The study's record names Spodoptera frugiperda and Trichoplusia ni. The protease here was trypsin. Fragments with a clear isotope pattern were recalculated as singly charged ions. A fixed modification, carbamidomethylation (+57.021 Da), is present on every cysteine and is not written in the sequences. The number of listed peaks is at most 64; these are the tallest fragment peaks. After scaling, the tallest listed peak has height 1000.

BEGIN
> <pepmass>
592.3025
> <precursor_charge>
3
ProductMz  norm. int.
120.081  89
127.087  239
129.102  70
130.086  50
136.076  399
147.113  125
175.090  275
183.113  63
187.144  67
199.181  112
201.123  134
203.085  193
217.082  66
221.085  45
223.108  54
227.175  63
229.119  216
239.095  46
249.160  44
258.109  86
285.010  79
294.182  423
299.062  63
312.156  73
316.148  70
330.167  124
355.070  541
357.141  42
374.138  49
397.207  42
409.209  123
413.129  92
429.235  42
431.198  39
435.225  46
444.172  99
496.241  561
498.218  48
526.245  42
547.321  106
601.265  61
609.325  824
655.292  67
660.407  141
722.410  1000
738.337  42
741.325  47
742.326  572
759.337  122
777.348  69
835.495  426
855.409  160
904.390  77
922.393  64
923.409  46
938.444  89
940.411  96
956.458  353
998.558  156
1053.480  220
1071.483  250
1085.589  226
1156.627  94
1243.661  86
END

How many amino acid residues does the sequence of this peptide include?
Residue count: 16.

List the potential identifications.
  AMLDTSASYLLLSDFK (confidence 99%)

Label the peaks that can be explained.
y6 at 722.41, y5 at 609.33, y4 at 496.24, y7 at 835.50, y2 at 294.18, immonium Y at 136.08, a2 at 175.09, y9 at 1085.59, internal LD at 229.12, b2 at 203.09, y8 at 998.56, internal LS at 201.12, y1 at 147.11, internal LDT at 330.17, y3 at 409.21, b8-H2O at 759.34, internal LL-CO at 199.18, b9 at 940.41, y10 at 1156.63, immonium F at 120.08, y11 at 1243.66, internal LDT-H2O at 312.16, y1-H2O at 129.10, internal LSD at 316.15, b8 at 777.35, internal DT at 217.08, b9-H2O at 922.39, internal LS-H2O at 183.11, internal LL at 227.18, b6-H2O at 601.27, y1-NH3 at 130.09, internal ASYL at 435.23, internal LLSD at 429.24, b4 at 431.20